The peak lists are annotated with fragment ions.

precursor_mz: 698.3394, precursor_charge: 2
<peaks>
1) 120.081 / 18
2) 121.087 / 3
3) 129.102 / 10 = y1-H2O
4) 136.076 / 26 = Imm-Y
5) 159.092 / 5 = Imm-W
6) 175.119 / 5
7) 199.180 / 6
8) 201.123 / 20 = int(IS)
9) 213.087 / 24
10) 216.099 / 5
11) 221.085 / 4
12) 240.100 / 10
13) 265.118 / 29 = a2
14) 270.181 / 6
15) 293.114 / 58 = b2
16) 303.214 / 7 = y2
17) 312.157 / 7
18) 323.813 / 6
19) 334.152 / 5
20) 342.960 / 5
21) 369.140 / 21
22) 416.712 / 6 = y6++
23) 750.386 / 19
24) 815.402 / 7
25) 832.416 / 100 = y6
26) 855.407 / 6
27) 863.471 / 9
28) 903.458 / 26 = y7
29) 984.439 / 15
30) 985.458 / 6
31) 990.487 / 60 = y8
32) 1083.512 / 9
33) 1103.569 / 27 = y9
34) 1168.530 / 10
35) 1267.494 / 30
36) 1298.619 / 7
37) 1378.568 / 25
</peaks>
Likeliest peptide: YEISAPWMDRK
P(correct): 75%
Could also be: YELSAPWMDRK (prob. 25%)
Observed mass: 1394.664 Da

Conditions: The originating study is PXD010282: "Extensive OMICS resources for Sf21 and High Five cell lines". Species in the dataset: Spodoptera frugiperda and Trichoplusia ni. Conditions of this sample: strain: High Five; material: cells; extract: tryptic peptides, high pH reversed-phase prefractionated; method: MaxQuant Andromeda peak list, HCD FTMS. Digestion: trypsin. Fragments with a clear isotope pattern were recalculated as singly charged ions.